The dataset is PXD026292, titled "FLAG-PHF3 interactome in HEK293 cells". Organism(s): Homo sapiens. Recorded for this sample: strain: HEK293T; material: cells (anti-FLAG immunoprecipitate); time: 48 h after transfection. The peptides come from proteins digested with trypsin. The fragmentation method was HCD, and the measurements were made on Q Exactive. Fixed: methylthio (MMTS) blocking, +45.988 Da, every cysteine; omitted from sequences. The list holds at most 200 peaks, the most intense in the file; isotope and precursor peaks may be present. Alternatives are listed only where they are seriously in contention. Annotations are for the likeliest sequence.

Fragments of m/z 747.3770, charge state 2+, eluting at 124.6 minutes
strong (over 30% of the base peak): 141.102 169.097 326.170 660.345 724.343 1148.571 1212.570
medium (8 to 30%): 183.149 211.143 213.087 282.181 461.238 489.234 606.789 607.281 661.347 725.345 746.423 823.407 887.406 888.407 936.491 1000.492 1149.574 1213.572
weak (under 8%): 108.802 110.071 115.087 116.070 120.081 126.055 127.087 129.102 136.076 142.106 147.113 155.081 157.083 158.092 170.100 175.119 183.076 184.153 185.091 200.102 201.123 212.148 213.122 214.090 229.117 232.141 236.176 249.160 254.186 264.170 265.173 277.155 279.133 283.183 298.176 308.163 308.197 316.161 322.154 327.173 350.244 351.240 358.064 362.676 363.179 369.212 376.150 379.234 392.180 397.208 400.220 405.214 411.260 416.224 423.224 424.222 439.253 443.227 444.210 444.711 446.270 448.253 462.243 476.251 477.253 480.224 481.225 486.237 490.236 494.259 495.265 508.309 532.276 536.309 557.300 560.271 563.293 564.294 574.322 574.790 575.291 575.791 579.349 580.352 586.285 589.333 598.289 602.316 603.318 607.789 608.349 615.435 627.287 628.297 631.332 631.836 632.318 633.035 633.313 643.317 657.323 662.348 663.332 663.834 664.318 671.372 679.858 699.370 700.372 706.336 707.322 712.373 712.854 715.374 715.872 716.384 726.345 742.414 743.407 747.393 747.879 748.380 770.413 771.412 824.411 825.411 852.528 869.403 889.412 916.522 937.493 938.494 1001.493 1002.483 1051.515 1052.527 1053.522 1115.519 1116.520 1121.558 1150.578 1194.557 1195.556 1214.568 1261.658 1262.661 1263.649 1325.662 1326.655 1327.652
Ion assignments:
175.119	y1
322.154	y2
480.224	y4
627.287	y5
724.343	y6
362.676	y6 2+
887.406	y7
444.210	y7 2+
1000.492	y8
1115.519	y9
1212.570	y10
606.789	y10 2+
1325.662	y11
663.332	y11 2+
169.097	b2
282.181	b3
379.234	b4
494.259	b5
770.413	b7
158.092	y1-NH3
416.224	y4-CH4SO
563.293	y5-CH4SO
660.345	y6-CH4SO
706.336	y6-H2O
707.322	y6-NH3
823.407	y7-CH4SO
869.403	y7-H2O
936.491	y8-CH4SO
1051.515	y9-CH4SO
1148.571	y10-CH4SO
1194.557	y10-H2O
574.790	y10-CH4SO 2+
1261.658	y11-CH4SO
631.332	y11-CH4SO 2+
264.170	b3-H2O
476.251	b5-H2O
589.333	b6-H2O
141.102	a2
254.186	a3
351.240	a4
742.414	a7
715.374	parent-CH4SO 2+
183.149	int(PL-CO)
185.091	int(PD-CO)
201.123	int(DL-CO)
211.143	int(PL)
213.087	int(PD)
229.117	int(DL)
249.160	int(LY-CO)
277.155	int(LY)
308.197	int(PLP)
326.170	int(LPD)
392.180	int(DLY)
423.224	int(PLPD)
439.253	int(LPDL)
489.234	int(PDLY)
536.309	int(PLPDL)
586.285	int(PDLYP)
699.370	int(PLPDLY)
120.081	F immonium
136.076	Y immonium
142.106	a2 isotope
170.100	b2 isotope
184.153	int(PL-CO) isotope
212.148	int(PL) isotope
214.090	int(PD) isotope
265.173	b3-H2O isotope
283.183	b3 isotope
327.173	int(LPD) isotope
363.179	y6 2+ isotope
444.711	y7 2+ isotope
477.253	b5-H2O isotope
481.225	y4 isotope
490.236	int(PDLY) isotope
495.265	b5 isotope
564.294	y5-CH4SO isotope
575.291	y10-CH4SO 2+ isotope
575.791	y10-CH4SO 2+ 2nd isotope
631.836	y11-CH4SO 2+ isotope
661.347	y6-CH4SO isotope
662.348	y6-CH4SO 2nd isotope
663.834	y11 2+ isotope
700.372	int(PLPDLY) isotope
715.872	parent-CH4SO 2+ isotope
725.345	y6 isotope
726.345	y6 2nd isotope
771.412	b7 isotope
824.411	y7-CH4SO isotope
825.411	y7-CH4SO 2nd isotope
888.407	y7 isotope
889.412	y7 2nd isotope
937.493	y8-CH4SO isotope
938.494	y8-CH4SO 2nd isotope
1001.493	y8 isotope
1052.527	y9-CH4SO isotope
1053.522	y9-CH4SO 2nd isotope
1116.520	y9 isotope
1149.574	y10-CH4SO isotope
1150.578	y10-CH4SO 2nd isotope
1195.556	y10-H2O isotope
1213.572	y10 isotope
1214.568	y10 2nd isotope
1262.661	y11-CH4SO isotope
1326.655	y11 isotope
1327.652	y11 2nd isotope
Peptide call: APLPDLYPFGTM(ox)R
Confidence: 0.99
Runners-up: n/a
Mods: oxidation on M12
Molecular formula: C69H104N16O19S
Calculated monoisotopic mass: 1492.7384 Da
Explained intensity: 88%
Bonds covered: 10 of 12
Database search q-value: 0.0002
Source protein: Probable ATP-dependent RNA helicase DDX17 (DDX17, Q92841)
Residues: 69-81
Protein's organism: Homo sapiens
Measured neutral mass: 1492.739 Da
Residues whose order the peaks leave open: A1-P2, G10-T11